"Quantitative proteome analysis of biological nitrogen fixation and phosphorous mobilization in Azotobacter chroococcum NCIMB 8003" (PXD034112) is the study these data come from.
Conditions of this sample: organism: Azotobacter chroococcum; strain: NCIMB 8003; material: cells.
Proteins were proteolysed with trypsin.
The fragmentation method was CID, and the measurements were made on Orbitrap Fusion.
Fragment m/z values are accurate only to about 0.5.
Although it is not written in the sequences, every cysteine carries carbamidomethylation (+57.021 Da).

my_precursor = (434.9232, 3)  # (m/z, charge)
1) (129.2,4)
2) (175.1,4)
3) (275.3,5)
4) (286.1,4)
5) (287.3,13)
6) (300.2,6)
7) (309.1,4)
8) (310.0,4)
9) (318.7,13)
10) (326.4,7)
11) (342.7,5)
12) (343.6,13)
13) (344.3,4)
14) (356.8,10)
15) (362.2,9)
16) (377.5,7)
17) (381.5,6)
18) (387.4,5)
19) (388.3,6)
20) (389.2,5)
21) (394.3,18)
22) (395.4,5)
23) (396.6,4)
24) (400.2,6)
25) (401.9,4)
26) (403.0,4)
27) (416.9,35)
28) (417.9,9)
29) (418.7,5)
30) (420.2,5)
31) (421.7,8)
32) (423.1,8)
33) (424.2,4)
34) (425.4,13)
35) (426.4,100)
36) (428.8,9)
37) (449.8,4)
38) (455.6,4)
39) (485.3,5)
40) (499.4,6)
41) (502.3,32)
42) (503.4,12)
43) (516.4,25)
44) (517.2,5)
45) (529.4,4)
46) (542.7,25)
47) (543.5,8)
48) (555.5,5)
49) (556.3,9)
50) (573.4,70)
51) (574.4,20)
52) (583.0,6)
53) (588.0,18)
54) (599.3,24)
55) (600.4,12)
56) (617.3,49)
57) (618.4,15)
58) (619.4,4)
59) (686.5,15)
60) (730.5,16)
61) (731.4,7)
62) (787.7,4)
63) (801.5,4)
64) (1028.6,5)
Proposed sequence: RTEETLANLKK
Match confidence: very strong
Other candidates: n/a
Elemental formula: C55H99N17O19 | Calculated mass: 1301.7303 Da | Error: +13.4 ppm | Share of listed intensity explained: 47% | Backbone bonds with an ion: 7 of 10 | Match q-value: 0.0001 | Observed mass: 1301.748 Da
Fragment matches:
275.3 → y2
287.3 → y5 2+
356.8 → b6-H2O 2+
387.4 → b3
388.3 → y3
394.3 → y7 2+
502.3 → y4
503.4 → y4 isotope
516.4 → b4
517.2 → b4 isotope
573.4 → y5
574.4 → y5 isotope
599.3 → b5-H2O
600.4 → b5-H2O isotope
617.3 → b5
618.4 → b5 isotope
686.5 → y6
730.5 → b6
731.4 → b6 isotope
787.7 → y7
801.5 → b7
1028.6 → b9